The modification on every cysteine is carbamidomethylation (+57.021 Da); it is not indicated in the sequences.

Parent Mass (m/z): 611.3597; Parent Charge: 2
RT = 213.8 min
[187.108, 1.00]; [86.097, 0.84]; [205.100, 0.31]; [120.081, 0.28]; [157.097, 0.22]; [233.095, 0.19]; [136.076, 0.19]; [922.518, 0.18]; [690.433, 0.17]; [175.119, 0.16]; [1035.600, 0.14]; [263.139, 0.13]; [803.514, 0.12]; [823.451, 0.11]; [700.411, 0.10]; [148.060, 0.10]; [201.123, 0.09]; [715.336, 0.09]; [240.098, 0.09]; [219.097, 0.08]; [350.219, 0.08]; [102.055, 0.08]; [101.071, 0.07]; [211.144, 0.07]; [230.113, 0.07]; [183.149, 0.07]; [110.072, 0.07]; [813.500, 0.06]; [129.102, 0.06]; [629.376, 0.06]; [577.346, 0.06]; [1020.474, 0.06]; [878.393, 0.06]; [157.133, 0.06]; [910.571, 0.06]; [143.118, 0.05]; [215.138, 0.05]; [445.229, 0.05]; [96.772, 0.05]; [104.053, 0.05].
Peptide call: TMLNLLHVLPA
Probability: 0.55
Not ruled out: n/a
Precursor neutral mass: 1220.705 Da
Assignments:
| m/z | ion |
|---|---|
| 187.11 | y2 |
| 233.10 | b2 |
| 823.45 | b7 |
| 922.52 | b8 |
| 1035.60 | b9 |
| 205.10 | a2 |
| 183.15 | internal LP-CO |
| 211.14 | internal LP |
| 350.22 | internal LHV |
| 86.10 | L/I immonium |
| 104.05 | M immonium |
| 110.07 | H immonium |

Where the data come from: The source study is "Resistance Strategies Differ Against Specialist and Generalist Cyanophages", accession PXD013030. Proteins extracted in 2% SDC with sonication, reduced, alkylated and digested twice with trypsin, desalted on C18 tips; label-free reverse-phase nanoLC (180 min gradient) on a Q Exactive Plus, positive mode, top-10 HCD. The sample: organism: Synechococcus; treatment: cyanophage infection. The digesting enzyme was trypsin. Fragmentation was carried out by HCD.